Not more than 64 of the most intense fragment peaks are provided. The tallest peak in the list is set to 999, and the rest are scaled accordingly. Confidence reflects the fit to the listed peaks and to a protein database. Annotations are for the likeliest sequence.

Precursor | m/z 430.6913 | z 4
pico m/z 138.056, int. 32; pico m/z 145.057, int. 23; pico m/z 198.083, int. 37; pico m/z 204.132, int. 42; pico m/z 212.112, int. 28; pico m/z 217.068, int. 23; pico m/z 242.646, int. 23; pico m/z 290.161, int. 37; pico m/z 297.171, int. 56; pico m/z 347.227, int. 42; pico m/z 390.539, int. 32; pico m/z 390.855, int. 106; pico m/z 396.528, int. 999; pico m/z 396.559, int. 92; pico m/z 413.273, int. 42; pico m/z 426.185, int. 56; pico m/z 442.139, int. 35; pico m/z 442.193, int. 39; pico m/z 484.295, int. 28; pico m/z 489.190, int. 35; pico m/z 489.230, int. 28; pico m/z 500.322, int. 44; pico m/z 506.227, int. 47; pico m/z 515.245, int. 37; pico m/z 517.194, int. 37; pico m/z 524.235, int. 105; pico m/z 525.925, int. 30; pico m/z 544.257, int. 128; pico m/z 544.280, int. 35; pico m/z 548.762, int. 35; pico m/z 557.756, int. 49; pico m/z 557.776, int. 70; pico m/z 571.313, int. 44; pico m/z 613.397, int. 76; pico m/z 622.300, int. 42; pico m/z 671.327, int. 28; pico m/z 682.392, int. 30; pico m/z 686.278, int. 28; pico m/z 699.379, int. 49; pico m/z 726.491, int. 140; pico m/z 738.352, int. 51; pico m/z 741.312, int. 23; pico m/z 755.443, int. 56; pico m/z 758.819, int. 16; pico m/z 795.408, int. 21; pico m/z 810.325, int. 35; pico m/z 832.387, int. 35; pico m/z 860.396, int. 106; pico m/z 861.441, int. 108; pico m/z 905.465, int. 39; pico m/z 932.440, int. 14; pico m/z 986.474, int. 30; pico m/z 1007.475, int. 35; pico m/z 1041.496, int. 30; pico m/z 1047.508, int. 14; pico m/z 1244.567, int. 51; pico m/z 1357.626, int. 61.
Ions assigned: 204.13 (y2 +GK); 738.35 (y8); 932.44 (y9 +H[Carbamidomethyl]); 524.24 (y10++ +D); 622.30 (y12++ +PV); 1357.63 (y13 +N); 758.82 (b15++); 426.19 (precursor-H2O++++)
Leading candidate: GSAM[Oxidation]NPVDH[Carbamidomethyl]PHGGGEGK
Reliability: 35%
Also possible: none of these (prob. 65%)

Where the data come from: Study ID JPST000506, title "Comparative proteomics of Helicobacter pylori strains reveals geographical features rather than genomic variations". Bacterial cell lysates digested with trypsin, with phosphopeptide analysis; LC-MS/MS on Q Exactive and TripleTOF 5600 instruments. Experimental condition: organism: Helicobacter pylori. The protein sample was treated with trypsin for digestion.